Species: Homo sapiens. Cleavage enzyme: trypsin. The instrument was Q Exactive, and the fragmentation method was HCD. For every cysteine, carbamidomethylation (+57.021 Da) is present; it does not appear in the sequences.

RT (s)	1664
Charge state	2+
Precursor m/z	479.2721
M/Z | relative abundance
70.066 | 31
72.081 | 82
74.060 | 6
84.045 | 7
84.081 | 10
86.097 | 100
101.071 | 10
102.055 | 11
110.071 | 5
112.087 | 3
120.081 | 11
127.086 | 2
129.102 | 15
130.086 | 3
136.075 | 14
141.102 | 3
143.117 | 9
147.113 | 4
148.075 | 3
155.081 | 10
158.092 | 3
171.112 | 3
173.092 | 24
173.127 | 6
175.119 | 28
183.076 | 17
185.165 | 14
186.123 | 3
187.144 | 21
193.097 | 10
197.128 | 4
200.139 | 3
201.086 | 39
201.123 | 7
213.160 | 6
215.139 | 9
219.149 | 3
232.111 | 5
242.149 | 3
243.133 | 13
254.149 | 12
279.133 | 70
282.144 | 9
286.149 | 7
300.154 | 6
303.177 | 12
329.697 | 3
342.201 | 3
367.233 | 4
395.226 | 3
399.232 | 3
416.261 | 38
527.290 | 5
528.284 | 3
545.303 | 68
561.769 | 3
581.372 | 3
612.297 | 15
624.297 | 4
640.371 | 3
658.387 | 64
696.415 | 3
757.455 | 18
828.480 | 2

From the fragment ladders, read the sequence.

At charge 2+, a precursor m/z of 479.2721 gives a neutral mass of 956.530 Da.

y ladder as read from the C-terminus, with water plus a proton (19.018) as the base:
y1 175.119: +156.101 = R
y2 303.177: +128.058 = Q
y3 416.261: +113.084 = L/I
y4 545.303: +129.042 = E
y5 658.387: +113.084 = L/I
y6 757.455: +99.068 = V
End of the y ladder to MH+: 200.08 = maybe A + E; order not shown

From the N-terminus, the b series, with one proton (1.007) as its origin:
b2 201.086: +200.079 = maybe A + E; order not shown
b3 300.154: +99.068 = V

Combined: [200.079 Da]VLELQR. These steps give only the mass of each gap. Each L may be isoleucine.

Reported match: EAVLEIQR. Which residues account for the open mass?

Gap 200.079 -> EA (200.080)
Whole peptide: calculated 956.529 Da, measured 956.530.

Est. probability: 0.99
Marked peaks: y1 = 175.119, y2 = 303.177, y3 = 416.261, y4 = 545.303, y5 = 658.387, y5^2 = 329.697, y6 = 757.455, b2 = 201.086, b3 = 300.154, y1-NH3 = 158.092, y2-NH3 = 286.149, y3-NH3 = 399.232, y4-H2O = 527.290, y5-H2O = 640.371, b2-H2O = 183.076, b3-H2O = 282.144, b4-H2O = 395.226, a1 = 102.055, a2 = 173.092, internal AV-CO = 143.117, internal AV = 171.112, internal VL-CO = 185.165, internal VL = 213.160, internal LE-CO = 215.139, internal IQ = 242.149, internal LE = 243.133, internal VLE = 342.201, immonium V = 72.081, immonium E-H2O = 84.045, immonium L/I = 86.097, immonium Q = 101.071, immonium R-NH3 = 112.087